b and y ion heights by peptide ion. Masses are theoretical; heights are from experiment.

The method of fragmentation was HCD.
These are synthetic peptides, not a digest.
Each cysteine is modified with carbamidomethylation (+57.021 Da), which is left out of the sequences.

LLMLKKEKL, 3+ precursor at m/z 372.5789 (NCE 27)
(132.102 180) (y1)
(227.175 80) (b2)
(260.197 100) (y2)
(323.218 70) (y5^2)
(358.216 50) (b3)
(379.760 140) (y6^2)
(389.239 100) (y3)
(445.281 999) (y7^2)
(492.817 50) (b8^2)
(501.823 779) (y8^2)
(517.334 190) (y4)
(645.429 390) (y5)
(758.513 450) (y6)
(889.554 130) (y7)

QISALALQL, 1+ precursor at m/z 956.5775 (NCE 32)
(242.150 999) (b2)
(400.219 609) (b4)
(513.303 430) (b5)
(584.340 759) (b6)

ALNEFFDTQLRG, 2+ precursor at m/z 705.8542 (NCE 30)
(185.128 230) (b2)
(232.140 90) (y2)
(299.171 230) (b3)
(345.224 100) (y3)
(428.214 190) (b4)
(473.283 70) (y4)
(574.331 330) (y5)
(613.794 20) (y10^2)
(689.358 549) (y6)
(836.426 999) (y7)
(983.495 889) (y8)
(1112.537 260) (y9)
(1226.580 330) (y10)

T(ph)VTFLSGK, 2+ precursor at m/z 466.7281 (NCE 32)
(147.113 360) (y1)
(204.134 480) (y2)
(281.090 40) (b2)
(291.166 929) (y3)
(404.250 999) (y4)
(551.319 410) (y5)
(652.366 749) (y6)
(751.435 120) (y7)

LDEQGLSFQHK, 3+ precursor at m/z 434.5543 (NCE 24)
(147.113 70) (y1)
(229.118 220) (b2)
(280.153 30) (y4^2)
(284.172 110) (y2)
(323.669 100) (y5^2)
(358.161 30) (b3)
(408.722 90) (y7^2)
(412.230 50) (y3)
(472.751 130) (y8^2)
(486.219 20) (b4)
(537.272 270) (y9^2)
(543.241 120) (b5)
(559.299 150) (y4)
(594.786 999) (y10^2)
(646.331 529) (y5)
(656.325 10) (b6)
(759.415 60) (y6)
(816.436 280) (y7)
(944.495 40) (y8)